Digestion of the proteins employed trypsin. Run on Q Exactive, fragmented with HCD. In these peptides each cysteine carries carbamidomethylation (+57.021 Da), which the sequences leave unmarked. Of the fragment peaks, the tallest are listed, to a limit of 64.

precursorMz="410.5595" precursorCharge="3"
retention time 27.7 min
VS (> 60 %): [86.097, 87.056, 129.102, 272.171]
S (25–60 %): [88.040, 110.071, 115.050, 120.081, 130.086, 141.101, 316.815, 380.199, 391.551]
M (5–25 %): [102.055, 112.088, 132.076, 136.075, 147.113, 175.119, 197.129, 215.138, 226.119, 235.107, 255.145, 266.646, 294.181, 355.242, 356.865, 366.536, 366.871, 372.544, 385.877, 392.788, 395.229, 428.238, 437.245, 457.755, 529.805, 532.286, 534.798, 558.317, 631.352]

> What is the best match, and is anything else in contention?
NK(gg)EIVHTFK (firm)

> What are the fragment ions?
y1 (147.11); y2 (294.18); y3 (395.23); y4 (532.29); y4(2+) (266.65); y5 (631.35); y7(2+) (437.25); y8(2+) (558.32); y8(3+) (372.54); y1-H2O (129.10); y1-NH3 (130.09); y7-H2O(2+) (428.24); b3-NH3(2+) (235.11); a1 (87.06); immonium L/I (86.10); immonium E (102.06); immonium H (110.07); immonium F (120.08)